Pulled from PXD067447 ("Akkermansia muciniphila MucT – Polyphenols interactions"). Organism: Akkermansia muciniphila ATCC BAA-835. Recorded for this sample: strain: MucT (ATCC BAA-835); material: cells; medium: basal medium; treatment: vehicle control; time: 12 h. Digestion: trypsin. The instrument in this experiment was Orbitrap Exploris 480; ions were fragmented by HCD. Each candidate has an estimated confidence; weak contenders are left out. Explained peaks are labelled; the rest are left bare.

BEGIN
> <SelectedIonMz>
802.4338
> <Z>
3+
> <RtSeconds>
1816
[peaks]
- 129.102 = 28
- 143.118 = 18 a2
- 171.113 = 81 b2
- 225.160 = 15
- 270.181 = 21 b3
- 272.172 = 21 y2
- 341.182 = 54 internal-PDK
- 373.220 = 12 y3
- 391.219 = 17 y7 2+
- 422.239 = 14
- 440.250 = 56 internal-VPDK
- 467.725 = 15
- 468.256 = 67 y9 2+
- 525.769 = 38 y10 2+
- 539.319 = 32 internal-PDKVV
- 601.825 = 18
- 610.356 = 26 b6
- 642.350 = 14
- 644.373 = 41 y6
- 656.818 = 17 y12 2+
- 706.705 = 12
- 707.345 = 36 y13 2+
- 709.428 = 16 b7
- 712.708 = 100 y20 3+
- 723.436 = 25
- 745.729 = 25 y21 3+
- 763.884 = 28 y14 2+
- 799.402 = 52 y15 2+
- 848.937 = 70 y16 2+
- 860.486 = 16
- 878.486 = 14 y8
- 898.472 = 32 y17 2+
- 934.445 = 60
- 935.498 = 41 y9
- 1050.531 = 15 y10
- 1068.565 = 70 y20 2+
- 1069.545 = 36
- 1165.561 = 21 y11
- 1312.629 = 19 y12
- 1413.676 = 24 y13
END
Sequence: VAVPDKVVALTFDDGPHGTLTPR
Confidence: 0.99
Other contenders: n/a
Mods: none
Chemical formula: C108H173N29O33
Mass error: +1.9 ppm
Explained intensity: 81%
Bond coverage: 16 of 22
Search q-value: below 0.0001
Taxon: Akkermansia muciniphila
Neutral mass: 2404.280 Da